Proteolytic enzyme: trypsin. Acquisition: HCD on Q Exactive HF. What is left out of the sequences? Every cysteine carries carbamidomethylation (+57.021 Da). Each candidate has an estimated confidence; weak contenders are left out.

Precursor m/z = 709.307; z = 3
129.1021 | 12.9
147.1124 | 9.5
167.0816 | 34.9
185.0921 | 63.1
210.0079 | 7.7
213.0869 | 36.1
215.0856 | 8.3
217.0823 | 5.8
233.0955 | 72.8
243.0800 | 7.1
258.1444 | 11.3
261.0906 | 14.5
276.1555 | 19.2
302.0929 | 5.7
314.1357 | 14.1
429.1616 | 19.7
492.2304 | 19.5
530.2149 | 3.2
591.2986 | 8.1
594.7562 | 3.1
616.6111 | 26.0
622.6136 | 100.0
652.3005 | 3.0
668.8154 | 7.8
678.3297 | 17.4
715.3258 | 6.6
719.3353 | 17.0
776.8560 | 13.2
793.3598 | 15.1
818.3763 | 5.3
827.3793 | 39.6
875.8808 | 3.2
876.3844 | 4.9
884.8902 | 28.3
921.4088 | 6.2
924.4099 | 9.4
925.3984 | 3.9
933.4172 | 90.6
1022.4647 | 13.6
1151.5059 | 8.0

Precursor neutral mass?
Applying (m/z − 1.00728) × 3 yields 2124.899 Da.

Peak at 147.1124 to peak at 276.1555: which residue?
The difference is 129.0431, which corresponds to glutamate (E), residue mass 129.0426.

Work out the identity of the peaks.
y(1) +K (147.1124), y(2) +E (276.1555), y(4) +SE (492.2304), y(5) +V (591.2986), y(6) +S (678.3297), y(7) +D (793.3598), y(8) +Q (921.4088), y(9) +T (1022.4647), y(10) +E (1151.5059), y(12)²⁺ +GK (668.8154), y(13)²⁺ +T (719.3353), y(14)²⁺ +D (776.8560), y(15)²⁺ +T (827.3793), y(16)²⁺ +D (884.8902), y(17)²⁺ +P (933.4172), y(17)³⁺ (622.6136), b(2) +EM (261.0906), y(1)-H2O (129.1021), y(2)-H2O (258.1444), y(15)-H2O²⁺ (818.3763), y(16)-H2O²⁺ (875.8808), y(16)-NH3²⁺ (876.3844), y(17)-H2O²⁺ (924.4099), b(2)-H2O (243.0800), a(2) (233.0955), internal PD-CO (185.0921), internal PD (213.0869), internal DT (217.0823), internal PDT (314.1357), internal PDTD (429.1616)

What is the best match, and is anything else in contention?
EMPDTDTGKETQDSVSEEK, confident, 99%